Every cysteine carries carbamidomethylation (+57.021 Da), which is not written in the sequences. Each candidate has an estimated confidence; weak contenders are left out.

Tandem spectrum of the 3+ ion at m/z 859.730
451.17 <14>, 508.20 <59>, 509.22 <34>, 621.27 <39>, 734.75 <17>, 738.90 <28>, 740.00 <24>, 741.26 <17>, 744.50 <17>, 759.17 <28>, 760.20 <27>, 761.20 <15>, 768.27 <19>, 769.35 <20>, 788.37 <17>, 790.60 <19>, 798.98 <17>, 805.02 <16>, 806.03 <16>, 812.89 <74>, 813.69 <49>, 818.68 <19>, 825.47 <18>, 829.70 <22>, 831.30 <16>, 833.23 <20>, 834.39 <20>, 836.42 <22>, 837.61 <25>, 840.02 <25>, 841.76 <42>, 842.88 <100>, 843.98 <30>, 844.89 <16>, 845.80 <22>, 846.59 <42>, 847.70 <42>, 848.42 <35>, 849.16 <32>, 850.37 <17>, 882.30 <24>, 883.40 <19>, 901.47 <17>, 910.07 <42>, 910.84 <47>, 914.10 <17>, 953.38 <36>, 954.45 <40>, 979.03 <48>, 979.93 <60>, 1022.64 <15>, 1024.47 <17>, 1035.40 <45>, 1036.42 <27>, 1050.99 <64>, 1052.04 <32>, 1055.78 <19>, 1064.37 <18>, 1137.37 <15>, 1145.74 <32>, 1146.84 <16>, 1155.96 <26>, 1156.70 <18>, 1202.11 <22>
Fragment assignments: 812.89 -> b15^2, 508.20 -> y4, 979.03 -> b18^2, 1035.40 -> b19^2, 910.07 -> y16^2, 621.27 -> y5, 953.38 -> y8, 848.42 -> b16^2, 1145.74 -> b21^2, 759.17 -> b7, 882.30 -> y7, 1202.11 -> b22^2, 768.27 -> y6, 741.26 -> b7-H2O, 451.17 -> y3
Proposed peptide: AGDTWDLSSNDANNYANFIGYIR
Est. probability: 90%
Mods: none
Elemental formula: C113H161N31O39
Monoisotopic mass: 2576.1568 Da
Intensity explained: 29%
Neutral mass: 2576.168 Da
Termini: one end was not made by the enzyme
Stretches of unproven order: A1-L7, S8-Y15

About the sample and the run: Enzyme: trypsin. Spectra were acquired by CID fragmentation. Fragments were measured at unit resolution, so match them within 0.5 m/z.